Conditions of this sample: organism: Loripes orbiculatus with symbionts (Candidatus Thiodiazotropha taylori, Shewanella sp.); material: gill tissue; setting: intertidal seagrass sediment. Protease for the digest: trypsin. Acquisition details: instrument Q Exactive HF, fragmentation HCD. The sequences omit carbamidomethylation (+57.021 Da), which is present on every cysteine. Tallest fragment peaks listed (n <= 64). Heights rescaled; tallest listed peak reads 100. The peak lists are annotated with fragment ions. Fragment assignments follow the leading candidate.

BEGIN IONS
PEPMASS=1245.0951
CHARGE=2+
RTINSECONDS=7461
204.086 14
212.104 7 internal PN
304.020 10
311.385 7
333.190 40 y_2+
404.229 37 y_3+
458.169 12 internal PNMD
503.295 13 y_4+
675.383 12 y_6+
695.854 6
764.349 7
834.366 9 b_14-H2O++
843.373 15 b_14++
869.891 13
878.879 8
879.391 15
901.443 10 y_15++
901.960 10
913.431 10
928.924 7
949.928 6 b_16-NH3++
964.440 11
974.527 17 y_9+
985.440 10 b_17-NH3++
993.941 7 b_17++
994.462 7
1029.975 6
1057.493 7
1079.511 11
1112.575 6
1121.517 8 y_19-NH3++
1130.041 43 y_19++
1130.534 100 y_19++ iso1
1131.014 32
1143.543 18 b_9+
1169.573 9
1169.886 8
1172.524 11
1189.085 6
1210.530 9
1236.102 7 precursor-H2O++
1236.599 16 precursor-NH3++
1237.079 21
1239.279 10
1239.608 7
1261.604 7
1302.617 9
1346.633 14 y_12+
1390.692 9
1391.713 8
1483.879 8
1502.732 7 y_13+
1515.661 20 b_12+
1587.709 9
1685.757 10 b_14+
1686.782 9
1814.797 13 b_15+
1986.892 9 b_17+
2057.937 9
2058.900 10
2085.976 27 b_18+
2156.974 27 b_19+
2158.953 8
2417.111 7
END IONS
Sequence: MVPNMDLWRPCDAVETAVAWK (confidence 0.99)
Formula: C110H169N29O31S3
Monoisotopic mass: 2488.1701 Da
Explained intensity: 59%
Backbone bonds with an ion: 10 of 20
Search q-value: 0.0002
Neutral mass: 2488.176 Da
Order not fixed by the main ion series: M1-V2, P3-D6, L7-W8, P10-D12, A13-V14, T16-A17, W20-K21